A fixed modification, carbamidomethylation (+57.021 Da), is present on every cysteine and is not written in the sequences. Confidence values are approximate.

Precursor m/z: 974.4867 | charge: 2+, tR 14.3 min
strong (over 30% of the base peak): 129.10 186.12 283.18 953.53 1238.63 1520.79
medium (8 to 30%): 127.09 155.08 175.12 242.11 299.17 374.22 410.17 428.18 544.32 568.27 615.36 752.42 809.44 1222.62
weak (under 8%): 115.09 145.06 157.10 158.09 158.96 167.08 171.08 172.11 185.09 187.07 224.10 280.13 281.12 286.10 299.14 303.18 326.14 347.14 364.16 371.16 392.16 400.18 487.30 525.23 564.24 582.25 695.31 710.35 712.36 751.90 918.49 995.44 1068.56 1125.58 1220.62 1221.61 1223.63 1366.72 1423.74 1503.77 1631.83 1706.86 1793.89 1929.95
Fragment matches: none made
Match: unidentified
Measured neutral mass: 1946.959 Da

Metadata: Organism(s): Equus caballus. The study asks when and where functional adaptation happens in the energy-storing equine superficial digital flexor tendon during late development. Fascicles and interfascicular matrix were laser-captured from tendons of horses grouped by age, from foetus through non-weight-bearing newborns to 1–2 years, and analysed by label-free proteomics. Sample details: material: superficial digital flexor tendon fascicles; time: 0 days (not weight-bearing). The digest was prepared with trypsin. The data come from Q Exactive.